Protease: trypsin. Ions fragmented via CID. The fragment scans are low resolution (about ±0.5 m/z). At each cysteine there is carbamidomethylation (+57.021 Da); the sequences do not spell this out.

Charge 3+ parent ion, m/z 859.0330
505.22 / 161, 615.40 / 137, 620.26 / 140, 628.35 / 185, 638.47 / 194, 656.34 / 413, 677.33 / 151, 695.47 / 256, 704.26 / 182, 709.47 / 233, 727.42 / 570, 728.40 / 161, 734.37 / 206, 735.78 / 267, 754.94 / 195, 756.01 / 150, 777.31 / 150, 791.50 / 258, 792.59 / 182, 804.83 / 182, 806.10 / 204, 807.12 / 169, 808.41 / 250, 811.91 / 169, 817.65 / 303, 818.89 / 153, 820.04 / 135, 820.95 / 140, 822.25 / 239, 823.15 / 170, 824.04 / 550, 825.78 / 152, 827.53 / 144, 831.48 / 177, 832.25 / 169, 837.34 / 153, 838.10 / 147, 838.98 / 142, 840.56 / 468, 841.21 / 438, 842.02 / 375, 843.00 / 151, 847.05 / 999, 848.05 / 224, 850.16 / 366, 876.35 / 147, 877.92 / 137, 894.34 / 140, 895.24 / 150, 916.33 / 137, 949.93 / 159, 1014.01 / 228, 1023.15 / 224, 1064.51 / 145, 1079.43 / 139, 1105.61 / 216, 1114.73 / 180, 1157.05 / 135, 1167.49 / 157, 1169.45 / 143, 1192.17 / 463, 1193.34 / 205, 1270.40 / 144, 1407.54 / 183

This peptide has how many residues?
A total of 24 residues.

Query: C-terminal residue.
R, that is, arginine.

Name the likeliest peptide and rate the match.
ECGALFQGLESLTDCCGGDGTTAR
Reliability: 0.99

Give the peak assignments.
mz,ion
505.22,y5
620.26,y6
677.33,y7
734.37,y8
735.78,y14^2
806.10,b7
841.21,b15^2
876.35,y9-H2O or y17-H2O^2
894.34,y9
1023.15,y19^2
1064.51,b20^2
1079.43,y20^2
1114.73,b21^2 or y21^2
1169.45,y11
1192.17,b23-H2O^2 or b11
1270.40,y12

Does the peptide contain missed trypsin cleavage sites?
No missed sites.

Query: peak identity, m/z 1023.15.
Ion: y19^2. m/z: 1023.15. Corresponds to the last 19 residues (FQGLESLTDCCGGDGTTAR), charge 2+.